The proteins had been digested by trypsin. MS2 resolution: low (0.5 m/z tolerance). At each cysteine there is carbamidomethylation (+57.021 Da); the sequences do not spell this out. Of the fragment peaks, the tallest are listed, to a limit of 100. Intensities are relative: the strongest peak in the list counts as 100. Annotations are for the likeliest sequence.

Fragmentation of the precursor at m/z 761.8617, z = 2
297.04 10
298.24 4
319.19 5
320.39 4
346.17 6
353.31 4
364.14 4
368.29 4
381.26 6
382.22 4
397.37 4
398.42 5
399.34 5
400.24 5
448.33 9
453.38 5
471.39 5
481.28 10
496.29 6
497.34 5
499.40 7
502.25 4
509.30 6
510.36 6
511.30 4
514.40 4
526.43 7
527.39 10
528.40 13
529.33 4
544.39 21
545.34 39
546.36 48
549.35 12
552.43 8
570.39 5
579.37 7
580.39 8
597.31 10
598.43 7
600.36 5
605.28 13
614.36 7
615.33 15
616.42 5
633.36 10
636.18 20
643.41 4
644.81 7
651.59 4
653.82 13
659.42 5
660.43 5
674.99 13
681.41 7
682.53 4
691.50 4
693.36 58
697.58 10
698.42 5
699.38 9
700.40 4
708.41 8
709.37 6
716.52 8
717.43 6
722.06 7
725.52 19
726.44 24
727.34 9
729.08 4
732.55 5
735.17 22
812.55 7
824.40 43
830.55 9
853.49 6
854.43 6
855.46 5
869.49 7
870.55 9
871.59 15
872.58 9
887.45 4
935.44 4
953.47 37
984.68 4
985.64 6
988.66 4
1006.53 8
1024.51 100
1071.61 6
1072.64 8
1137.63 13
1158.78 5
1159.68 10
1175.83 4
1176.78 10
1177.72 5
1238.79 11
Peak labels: {"448.33": "y4", "549.35": "y5", "693.36": "y7", "824.40": "y8", "953.47": "y9", "1024.51": "y10", "1137.63": "y11", "499.40": "b5", "570.39": "b6", "699.38": "b7", "830.55": "b8", "887.45": "b9", "935.44": "y9-H2O", "1006.53": "y10-H2O", "368.29": "b4-H2O", "481.28": "b5-H2O", "552.43": "b6-H2O", "681.41": "b7-H2O", "812.55": "b8-H2O", "869.49": "b9-H2O", "870.55": "b9-NH3", "471.39": "a5", "700.40": "b7 iso1"}
Suggested sequence: VGQTIAEMGSTGTDR
How sure: confident, 99%
Other contenders: none close
PTMs: none | Molecular formula: C60H103N19O25S | Calculated monoisotopic mass: 1521.7093 Da | Precursor error: -0.3 ppm | Explained intensity: 37% | Bonds covered: 8 of 14 | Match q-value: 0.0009 | Order not fixed by the main ion series: V1-T4, G12-R15